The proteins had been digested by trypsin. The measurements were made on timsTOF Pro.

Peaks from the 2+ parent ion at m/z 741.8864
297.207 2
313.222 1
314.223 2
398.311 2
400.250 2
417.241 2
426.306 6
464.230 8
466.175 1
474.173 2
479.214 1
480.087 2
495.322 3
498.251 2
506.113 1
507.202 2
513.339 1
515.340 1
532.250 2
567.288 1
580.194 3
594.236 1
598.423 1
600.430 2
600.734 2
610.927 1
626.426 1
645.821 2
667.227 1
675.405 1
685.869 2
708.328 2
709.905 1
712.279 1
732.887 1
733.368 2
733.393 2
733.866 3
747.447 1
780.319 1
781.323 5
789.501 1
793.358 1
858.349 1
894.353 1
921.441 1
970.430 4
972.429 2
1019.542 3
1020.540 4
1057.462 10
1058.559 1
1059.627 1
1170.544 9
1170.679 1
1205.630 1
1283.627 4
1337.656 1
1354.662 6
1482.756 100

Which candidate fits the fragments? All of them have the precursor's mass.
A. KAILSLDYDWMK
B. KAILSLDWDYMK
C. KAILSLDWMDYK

A, namely KAILSLDYDWMK. Totals of matched b and y ions: 12 for A, 10 for B and 10 for C.

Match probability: 0.99
Fragment ions:
| m/z | ion |
|---|---|
| 464.230 | y3 |
| 970.430 | y7 |
| 1057.462 | y8 |
| 1170.544 | y9 |
| 1283.627 | y10 |
| 1354.662 | y11 |
| 313.222 | b3 |
| 426.306 | b4 |
| 513.339 | b5 |
| 626.426 | b6 |
| 1019.542 | b9 |
| 1205.630 | b10 |
| 495.322 | b5-18 |
| 398.311 | a4 |
| 598.423 | a6 |
| 732.887 | precursor-18^2+ |
| 733.368 | precursor-17^2+ |
| 1482.756 | precursor |
| 479.214 | int SLDY |
| 733.393 | precursor-18^2+ isotope |
| 733.866 | precursor-17^2+ isotope |